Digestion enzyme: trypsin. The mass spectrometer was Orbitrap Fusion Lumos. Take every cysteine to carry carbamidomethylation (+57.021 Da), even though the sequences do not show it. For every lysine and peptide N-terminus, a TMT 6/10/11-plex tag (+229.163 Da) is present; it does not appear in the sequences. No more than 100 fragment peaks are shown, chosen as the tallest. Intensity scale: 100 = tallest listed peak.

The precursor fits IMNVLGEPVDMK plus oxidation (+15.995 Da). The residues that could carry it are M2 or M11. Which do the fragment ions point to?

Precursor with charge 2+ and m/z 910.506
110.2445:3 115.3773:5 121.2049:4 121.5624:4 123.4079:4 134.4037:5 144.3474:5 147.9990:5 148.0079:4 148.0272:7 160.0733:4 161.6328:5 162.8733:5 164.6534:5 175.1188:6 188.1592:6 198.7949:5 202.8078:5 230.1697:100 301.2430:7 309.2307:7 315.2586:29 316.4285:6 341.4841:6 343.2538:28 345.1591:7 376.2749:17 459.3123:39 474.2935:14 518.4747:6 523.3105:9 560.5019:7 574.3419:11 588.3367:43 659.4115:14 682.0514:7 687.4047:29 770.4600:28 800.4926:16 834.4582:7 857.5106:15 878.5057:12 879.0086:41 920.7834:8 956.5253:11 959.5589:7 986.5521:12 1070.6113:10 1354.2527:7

It is M11, and not M2, that fits b3 at 588.3367, b4 at 687.4047 and b5 at 800.4926. The site is M11, and the peptide is written IMNVLGEPVDM[+15.9949]K.

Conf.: 99%
Annotated peaks: cleaved tag at 230.1697 | b3 at 588.3367 | y2-64 at 459.3123 | b4 at 687.4047 | a1 at 315.2586 | b1 at 343.2538 | y5-64 at 770.4600 | y1 at 376.2749 | b5 at 800.4926 | b6 at 857.5106 | b2 at 474.2935 | a4 at 659.4115 | b7 at 986.5521 | precursor-64^2 at 878.5057 | y3-64 at 574.3419 | y7-64 at 956.5253 | y2 at 523.3105 | internal MNV at 345.1591 | y5 at 834.4582